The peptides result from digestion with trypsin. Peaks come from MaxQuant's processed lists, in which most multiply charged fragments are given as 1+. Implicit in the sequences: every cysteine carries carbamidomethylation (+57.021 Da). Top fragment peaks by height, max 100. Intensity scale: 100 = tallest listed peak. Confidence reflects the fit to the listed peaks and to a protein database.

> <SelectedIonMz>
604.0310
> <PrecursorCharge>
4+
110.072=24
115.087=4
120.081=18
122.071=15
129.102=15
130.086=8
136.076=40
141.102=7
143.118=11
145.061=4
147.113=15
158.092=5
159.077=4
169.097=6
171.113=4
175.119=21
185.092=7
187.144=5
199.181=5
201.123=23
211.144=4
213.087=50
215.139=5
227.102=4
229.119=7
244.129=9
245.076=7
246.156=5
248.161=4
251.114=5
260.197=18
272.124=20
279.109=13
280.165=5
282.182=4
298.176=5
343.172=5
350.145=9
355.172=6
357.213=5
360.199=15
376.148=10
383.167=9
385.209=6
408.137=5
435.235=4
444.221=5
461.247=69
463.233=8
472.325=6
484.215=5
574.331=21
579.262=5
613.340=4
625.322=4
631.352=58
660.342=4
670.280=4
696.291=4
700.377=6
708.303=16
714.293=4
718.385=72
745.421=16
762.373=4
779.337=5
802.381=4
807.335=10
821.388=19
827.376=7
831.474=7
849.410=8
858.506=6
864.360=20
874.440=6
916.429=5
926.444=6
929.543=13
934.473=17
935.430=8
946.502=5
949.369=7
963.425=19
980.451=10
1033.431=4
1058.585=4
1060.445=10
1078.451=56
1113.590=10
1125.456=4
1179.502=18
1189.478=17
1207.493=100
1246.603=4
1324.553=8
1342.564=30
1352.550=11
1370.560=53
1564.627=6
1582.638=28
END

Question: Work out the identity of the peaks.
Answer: {"175.119": "y1", "246.156": "y2", "360.199": "y3", "461.247": "y4", "574.331": "y5", "631.352": "y6", "718.385": "y7", "831.474": "y8", "946.502": "y9", "383.167": "b4", "484.215": "b5", "670.280": "b7", "807.335": "b8", "864.360": "b9", "963.425": "b10", "1078.451": "b11", "1207.493": "b12", "1370.560": "b13", "1582.638": "b15", "158.092": "y1-NH3", "343.172": "y3-NH3", "444.221": "y4-NH3", "613.340": "y6-H2O", "700.377": "y7-H2O", "1060.445": "b11-H2O", "1189.478": "b12-H2O", "1352.550": "b13-H2O", "1564.627": "b15-H2O", "355.172": "a4", "779.337": "a8", "935.430": "a10", "1179.502": "a12", "1342.564": "a13", "143.118": "int(GI-CO)", "145.061": "int(SG)", "159.077": "int(SA)", "171.113": "int(GI)", "185.092": "int(PD-CO)", "187.144": "int(IT-CO)", "201.123": "int(IS)", "213.087": "int(PD)", "215.139": "int(IT)", "229.119": "int(DI)", "245.076": "int(DE)", "272.124": "int(GVD)", "376.148": "int(YPD)", "408.137": "int(DEY)", "110.072": "H immonium", "136.076": "Y immonium"}

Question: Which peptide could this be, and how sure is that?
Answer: SSAHTGEHGVDEYPDISGITNAR
Conf.: 0.99
Next best: nothing close

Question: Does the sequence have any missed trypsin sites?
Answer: None.

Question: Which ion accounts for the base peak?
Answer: Ion: b12. m/z: 1207.493. Corresponds to the first 12 residues (SSAHTGEHGVDE), charge 1+.

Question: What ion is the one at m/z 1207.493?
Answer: The ion observed at m/z 1207.493 is b12. It represents the first 12 residues (SSAHTGEHGVDE), charge 1+.